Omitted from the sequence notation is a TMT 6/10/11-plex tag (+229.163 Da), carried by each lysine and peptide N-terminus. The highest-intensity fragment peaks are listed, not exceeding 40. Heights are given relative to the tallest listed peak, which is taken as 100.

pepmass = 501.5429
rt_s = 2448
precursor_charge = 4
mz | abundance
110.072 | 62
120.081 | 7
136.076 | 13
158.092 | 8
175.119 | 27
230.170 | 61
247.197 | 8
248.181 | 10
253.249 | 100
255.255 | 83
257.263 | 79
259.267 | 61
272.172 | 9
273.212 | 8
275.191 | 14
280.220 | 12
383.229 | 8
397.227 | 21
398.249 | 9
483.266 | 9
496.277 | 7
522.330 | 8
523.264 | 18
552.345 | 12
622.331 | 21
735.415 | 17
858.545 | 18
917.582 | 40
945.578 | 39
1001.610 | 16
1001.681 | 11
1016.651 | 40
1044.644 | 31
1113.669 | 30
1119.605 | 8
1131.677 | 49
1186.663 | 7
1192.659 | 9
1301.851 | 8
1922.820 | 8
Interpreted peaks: H immonium 110.072 | F immonium 120.081 | y1-NH3 158.092 | y1 175.119 | cleaved tag 230.170 | y4 523.264 | y5 622.331 | y6 735.415 | b4 858.545 | a5 917.582 | b5 945.578 | a6 1016.651 | b6 1044.644 | b7-H2O 1113.669 | b7 1131.677
Top hit: KSPSSVSHLVSNFR (99%)
Modifications: only the fixed ones
Chemical formula: C83[13C]8H149N23[15N]2O25
Calculated monoisotopic mass: 2002.1366 Da
Backbone bonds with an ion: 8 of 13
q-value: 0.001
From protein: AP-4 complex subunit epsilon (KIW84_043249, A0A9D5ANV1)
Residues: 175-188
Protein's organism: Pisum sativum

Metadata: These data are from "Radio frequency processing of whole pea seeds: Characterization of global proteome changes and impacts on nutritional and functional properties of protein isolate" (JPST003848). Source organism: Lathyrus oleraceus subsp. oleraceus. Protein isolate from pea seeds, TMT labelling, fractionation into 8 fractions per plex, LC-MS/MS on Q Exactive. Conditions of this sample: material: seed protein isolate. enzyme=trypsin. The data come from Q Exactive.